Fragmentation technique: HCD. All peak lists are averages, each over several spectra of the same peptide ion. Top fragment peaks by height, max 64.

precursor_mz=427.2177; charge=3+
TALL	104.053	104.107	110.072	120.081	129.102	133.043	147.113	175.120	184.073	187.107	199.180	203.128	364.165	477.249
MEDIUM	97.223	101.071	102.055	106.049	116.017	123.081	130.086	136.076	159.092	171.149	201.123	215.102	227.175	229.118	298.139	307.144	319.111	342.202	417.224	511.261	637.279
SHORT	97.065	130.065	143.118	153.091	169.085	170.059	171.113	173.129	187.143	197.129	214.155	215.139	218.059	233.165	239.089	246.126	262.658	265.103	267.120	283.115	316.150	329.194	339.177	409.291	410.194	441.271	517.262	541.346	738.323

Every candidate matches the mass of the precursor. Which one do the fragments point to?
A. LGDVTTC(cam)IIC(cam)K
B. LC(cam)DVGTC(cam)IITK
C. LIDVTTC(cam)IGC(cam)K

C fits best. b and y ions with a match: 3 for A, 1 for B and 9 for C.

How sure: 0.99
Marked peaks:
y1-H2O 129.102
y1-NH3 130.086
imm C(cam) 133.043
y1 147.113
a2 199.180
b2 227.175
int DVT-H2O 298.139
y2 307.144
int DVT 316.150
b3 342.202
y3 364.165
b4 441.271
y4 477.249
y5 637.279
y6 738.323